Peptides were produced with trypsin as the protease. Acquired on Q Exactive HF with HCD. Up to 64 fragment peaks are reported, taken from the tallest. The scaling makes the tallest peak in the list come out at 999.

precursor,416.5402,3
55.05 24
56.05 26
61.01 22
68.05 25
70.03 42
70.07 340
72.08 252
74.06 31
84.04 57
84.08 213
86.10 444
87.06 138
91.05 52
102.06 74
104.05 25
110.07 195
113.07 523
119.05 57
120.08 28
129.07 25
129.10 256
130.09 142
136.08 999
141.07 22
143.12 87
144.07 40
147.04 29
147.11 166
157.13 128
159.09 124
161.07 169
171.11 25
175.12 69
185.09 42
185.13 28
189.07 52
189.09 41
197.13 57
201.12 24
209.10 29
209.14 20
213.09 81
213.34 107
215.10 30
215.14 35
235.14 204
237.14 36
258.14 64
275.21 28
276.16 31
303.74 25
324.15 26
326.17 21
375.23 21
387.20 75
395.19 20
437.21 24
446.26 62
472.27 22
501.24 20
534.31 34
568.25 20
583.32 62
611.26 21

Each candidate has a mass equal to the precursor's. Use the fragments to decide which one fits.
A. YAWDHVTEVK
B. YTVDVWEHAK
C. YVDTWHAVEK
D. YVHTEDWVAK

C, YVDTWHAVEK. The b and y ion matches total 3 for A, 2 for B, 6 for C and 3 for D.

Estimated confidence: very high
Ion assignments: 72.08 -> immonium V; 74.06 -> y1 2+; 84.04 -> immonium E-H2O; 84.08 -> immonium K-NH3; 102.06 -> immonium E; 110.07 -> immonium H; 129.10 -> y1-H2O; 130.09 -> y1-NH3; 136.08 -> immonium Y; 147.11 -> y1; 159.09 -> immonium W; 235.14 -> a2; 258.14 -> y2-H2O; 276.16 -> y2; 375.23 -> y3; 395.19 -> WHA internal; 437.21 -> HAVE internal; 446.26 -> y4; 583.32 -> y5